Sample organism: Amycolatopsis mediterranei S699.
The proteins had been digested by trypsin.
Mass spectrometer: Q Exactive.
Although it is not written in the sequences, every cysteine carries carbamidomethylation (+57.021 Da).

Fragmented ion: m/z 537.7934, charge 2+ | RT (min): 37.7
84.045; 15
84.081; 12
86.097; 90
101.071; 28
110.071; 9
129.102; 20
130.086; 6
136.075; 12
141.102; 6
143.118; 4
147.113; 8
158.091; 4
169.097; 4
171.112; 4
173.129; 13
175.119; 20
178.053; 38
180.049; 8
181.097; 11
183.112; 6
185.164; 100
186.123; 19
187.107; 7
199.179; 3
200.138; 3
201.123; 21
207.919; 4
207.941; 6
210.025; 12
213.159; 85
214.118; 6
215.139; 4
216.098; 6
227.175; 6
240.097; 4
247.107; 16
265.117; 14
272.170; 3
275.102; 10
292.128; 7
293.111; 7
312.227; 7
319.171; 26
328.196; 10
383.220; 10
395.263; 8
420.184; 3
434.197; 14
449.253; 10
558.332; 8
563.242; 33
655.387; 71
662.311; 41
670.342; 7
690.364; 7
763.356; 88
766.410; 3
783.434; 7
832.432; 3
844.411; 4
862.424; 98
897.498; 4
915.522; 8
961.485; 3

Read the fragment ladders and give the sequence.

The precursor at m/z 537.7934, charge 2+, has a neutral mass of 1073.572 Da.

For the y series, read from the C-terminus and start from water plus a proton (19.018):
y1 175.119: +156.101 = R
y3 319.171: +144.052 = perhaps G + S (order unknown)
y4 434.197: +115.026 = D
y5 563.242: +129.045 = E
y6 662.311: +99.069 = V
y7 763.356: +101.045 = T
y8 862.424: +99.068 = V
y9 961.485: +99.061 = V
The whole peptide (MH+) lies 113.09 above the last y ion, matching L/I

b series (read from the N-terminus; start 1.007, a proton):
b2 213.159: +212.152 = perhaps L/I + V (order unknown)
b3 312.227: +99.068 = V

These singly charged ions give only part of the sequence: LVVTVED[144.052]R. I and L are not distinguished.

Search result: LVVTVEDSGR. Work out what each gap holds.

Gap 144.052 -> SG (144.053)
Peptide mass: 1073.572 Da (calculated).

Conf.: 99%
Annotated peaks: y1 (175.119) | y3 (319.171) | y4 (434.197) | y5 (563.242) | y6 (662.311) | y7 (763.356) | y8 (862.424) | y9 (961.485) | b2 (213.159) | b3 (312.227) | y1-NH3 (158.091) | y8-H2O (844.411) | b4-H2O (395.263) | a2 (185.164) | internal VT-CO (173.129) | internal VT-H2O (183.112) | internal VT (201.123) | imm E-H2O (84.045) | imm L/I (86.097)